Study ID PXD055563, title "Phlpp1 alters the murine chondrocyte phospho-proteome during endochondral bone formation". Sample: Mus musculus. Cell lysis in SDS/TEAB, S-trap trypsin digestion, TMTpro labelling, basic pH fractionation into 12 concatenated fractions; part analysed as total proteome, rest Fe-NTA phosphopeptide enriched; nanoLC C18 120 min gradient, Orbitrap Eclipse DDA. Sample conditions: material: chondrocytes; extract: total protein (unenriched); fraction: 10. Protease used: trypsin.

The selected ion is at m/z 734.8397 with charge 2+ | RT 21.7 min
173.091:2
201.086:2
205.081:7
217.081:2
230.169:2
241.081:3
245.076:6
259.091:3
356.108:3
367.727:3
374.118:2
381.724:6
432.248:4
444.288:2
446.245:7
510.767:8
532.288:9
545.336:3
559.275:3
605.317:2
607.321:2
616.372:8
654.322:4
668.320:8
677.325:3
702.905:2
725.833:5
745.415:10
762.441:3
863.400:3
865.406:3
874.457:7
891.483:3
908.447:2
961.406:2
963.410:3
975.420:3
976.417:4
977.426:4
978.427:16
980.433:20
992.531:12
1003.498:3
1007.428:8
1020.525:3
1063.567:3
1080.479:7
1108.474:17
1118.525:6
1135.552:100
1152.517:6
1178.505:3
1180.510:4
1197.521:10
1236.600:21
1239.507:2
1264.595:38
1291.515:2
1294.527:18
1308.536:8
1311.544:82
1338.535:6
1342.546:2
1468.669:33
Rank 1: [TMTpro]-RTAEEEDEAD [0.99]
Precursor mass error: -0.1 ppm; Matched intensity: 49%; Organism: Mus musculus; Cleavage: one end was not made by the enzyme
Marked peaks:
173.091:2 [?]
201.086:2 [?]
205.081:7 [y(2)]
217.081:2 [?]
230.169:2 [?]
241.081:3 [?]
245.076:6 [?]
259.091:3 [?]
356.108:3 [int(EED-H2O)]
367.727:3 [?]
374.118:2 [int(EED)]
381.724:6 [?]
432.248:4 [?]
444.288:2 [?]
446.245:7 [b(5)++]
510.767:8 [b(6)++]
532.288:9 [?]
545.336:3 [b(2)-NH3]
559.275:3 [b(7)-H2O++]
605.317:2 [?]
607.321:2 [?]
616.372:8 [b(3)-NH3]
654.322:4 [?]
668.320:8 [b(9)++]
677.325:3 [?]
702.905:2 [?]
725.833:5 [p-H2O++]
745.415:10 [b(4)-NH3]
762.441:3 [b(4)]
863.400:3 [?]
865.406:3 [?]
874.457:7 [b(5)-NH3]
891.483:3 [b(5)]
908.447:2 [?]
961.406:2 [?]
963.410:3 [?]
975.420:3 [?]
976.417:4 [?]
977.426:4 [?]
978.427:16 [?]
980.433:20 [?]
992.531:12 [a(6)]
1003.498:3 [b(6)-NH3]
1007.428:8 [?]
1020.525:3 [b(6)]
1063.567:3 [?]
1080.479:7 [?]
1108.474:17 [?]
1118.525:6 [b(7)-NH3]
1135.552:100 [b(7)]
1152.517:6 [?]
1178.505:3 [?]
1180.510:4 [?]
1197.521:10 [?]
1236.600:21 [a(8)]
1239.507:2 [?]
1264.595:38 [b(8)]
1291.515:2 [?]
1294.527:18 [?]
1308.536:8 [?]
1311.544:82 [?]
1338.535:6 [?]
1342.546:2 [?]
1468.669:33 [p]